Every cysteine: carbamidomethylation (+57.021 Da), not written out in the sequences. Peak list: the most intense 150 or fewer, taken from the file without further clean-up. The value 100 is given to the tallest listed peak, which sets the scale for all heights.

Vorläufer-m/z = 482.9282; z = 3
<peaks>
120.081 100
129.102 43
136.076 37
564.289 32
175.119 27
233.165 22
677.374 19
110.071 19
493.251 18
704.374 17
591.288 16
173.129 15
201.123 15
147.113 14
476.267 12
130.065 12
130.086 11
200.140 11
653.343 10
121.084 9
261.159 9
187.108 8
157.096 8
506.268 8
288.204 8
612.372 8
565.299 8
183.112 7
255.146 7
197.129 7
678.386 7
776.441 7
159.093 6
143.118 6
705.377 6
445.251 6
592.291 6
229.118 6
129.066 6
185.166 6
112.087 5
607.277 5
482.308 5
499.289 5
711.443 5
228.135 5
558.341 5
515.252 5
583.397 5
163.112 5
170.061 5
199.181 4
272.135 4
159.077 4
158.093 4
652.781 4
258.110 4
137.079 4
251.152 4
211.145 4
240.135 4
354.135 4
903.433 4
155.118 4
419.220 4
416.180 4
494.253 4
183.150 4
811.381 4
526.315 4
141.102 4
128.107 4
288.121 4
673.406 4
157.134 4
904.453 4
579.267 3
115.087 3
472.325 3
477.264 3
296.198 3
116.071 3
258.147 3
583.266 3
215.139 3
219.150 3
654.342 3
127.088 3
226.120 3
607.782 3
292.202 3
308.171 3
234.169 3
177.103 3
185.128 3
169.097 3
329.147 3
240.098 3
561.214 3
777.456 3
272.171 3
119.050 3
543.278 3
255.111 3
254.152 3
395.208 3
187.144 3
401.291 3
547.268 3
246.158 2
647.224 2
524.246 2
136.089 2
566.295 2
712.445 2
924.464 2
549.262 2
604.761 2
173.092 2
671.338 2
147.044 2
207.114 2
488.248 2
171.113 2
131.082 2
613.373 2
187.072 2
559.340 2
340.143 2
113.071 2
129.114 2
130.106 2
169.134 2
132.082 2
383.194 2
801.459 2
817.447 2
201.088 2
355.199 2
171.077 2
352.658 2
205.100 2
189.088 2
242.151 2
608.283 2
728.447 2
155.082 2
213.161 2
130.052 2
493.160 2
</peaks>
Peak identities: 112.09 = Imm-R-NH3, 120.08 = Imm-F, 121.08 = Imm-F M+1, 129.10 = a2, 129.11 = Imm-R, 157.10 = b2, 158.09 = y1-NH3, 175.12 = y1, 240.14 = internal VSA-H2O, 242.15 = internal IAG, 258.15 = internal VSA, 272.14 = y2-NH3, 288.12 = internal SAE, 329.15 = internal AEQ, 416.18 = internal SAEQ, 493.25 = y4, 494.25 = y4 M+1, 543.28 = b6, 547.27 = y5-NH3, 564.29 = y5, 671.34 = b7, 677.37 = y6, 776.44 = y7
Best match: GVVSAEQVIAGFNR, confident
Mods: none | Monoisotopic mass: 1445.7627 Da | Bond coverage: 7 of 13 | Species: Oryctolagus cuniculus | Observed mass: 1445.763 Da | Residues whose order the peaks leave open: G1-V2, V3-E6, G11-N13

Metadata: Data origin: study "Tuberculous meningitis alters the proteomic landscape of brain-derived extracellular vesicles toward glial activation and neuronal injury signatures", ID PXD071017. The sample was obtained from Oryctolagus cuniculus. Experimental condition: material: brain-derived extracellular vesicles. Cleaved with trypsin. The data come from Orbitrap Exploris 240.